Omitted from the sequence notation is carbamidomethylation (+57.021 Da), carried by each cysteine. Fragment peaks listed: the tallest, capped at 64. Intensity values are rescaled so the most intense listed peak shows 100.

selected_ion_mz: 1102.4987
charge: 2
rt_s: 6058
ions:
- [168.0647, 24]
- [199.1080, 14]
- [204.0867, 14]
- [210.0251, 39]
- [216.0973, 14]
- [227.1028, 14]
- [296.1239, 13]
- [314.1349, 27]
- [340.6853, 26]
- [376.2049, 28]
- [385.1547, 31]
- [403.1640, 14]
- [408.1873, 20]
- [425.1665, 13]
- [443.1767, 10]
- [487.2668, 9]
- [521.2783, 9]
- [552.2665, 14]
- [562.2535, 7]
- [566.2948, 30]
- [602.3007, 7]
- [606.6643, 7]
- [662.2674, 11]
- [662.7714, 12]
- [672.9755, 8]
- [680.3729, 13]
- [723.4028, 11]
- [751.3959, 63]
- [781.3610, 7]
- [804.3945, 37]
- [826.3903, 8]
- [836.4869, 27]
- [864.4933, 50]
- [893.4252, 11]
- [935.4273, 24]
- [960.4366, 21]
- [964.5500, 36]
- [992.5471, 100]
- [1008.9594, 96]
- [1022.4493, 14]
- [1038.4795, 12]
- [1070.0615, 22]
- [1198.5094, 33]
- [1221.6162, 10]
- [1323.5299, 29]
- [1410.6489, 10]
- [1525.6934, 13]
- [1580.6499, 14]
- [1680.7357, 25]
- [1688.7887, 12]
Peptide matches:
  ECLLYDLVCKNDDYEVR (prob. 90%)
Modifications: only the fixed ones | Molecular formula: C94H146N24O33S2 | Error: -4.4 ppm | Bond coverage: 7 of 16 | Residues the ladder does not order: E1-L3, L7-V8, K10-D13, Y14-R17
Interpreted peaks:
- y4, 566.2948
- y8, 1038.4795
- y9, 1198.5094
- y11, 1410.6489
- y12, 1525.6934
- y13, 1688.7887
- b3, 403.1640
- b3-H2O, 385.1547

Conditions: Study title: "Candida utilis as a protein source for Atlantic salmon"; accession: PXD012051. Organism: Salmo salar. Conditions of this sample: material: blood plasma. Enzyme used for proteolysis: trypsin. Analysis was carried out on Q Exactive.